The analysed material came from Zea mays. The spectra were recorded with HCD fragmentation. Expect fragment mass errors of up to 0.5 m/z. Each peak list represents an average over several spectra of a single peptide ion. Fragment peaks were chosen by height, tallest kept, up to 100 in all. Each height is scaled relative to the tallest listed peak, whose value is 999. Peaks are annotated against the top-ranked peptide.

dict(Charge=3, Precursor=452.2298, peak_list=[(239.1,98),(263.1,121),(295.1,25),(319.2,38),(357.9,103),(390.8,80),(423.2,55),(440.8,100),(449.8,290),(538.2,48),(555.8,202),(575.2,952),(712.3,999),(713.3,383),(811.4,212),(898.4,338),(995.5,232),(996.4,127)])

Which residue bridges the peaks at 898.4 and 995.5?
For a gap of 97.1, the match is proline (P), with residue mass 97.1.

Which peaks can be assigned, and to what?
y5 at 575.2 | y6 +H at 712.3 | y7 +V at 811.4 | y8 +S at 898.4 | y8^2 at 449.8 | y9 +P at 995.5 | y10^2 +D at 555.8 | b7^2 at 390.8 | y8-H2O^2 at 440.8 | b10-H2O^2 at 538.2 | y6 iso1 at 713.3 | y9 iso1 at 996.4

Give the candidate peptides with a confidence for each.
PFDPSVHEAISR, probability 99%

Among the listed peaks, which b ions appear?
b7.

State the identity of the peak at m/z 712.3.
The ion observed at m/z 712.3 is y6. It represents the last 6 residues (HEAISR), charge 1+.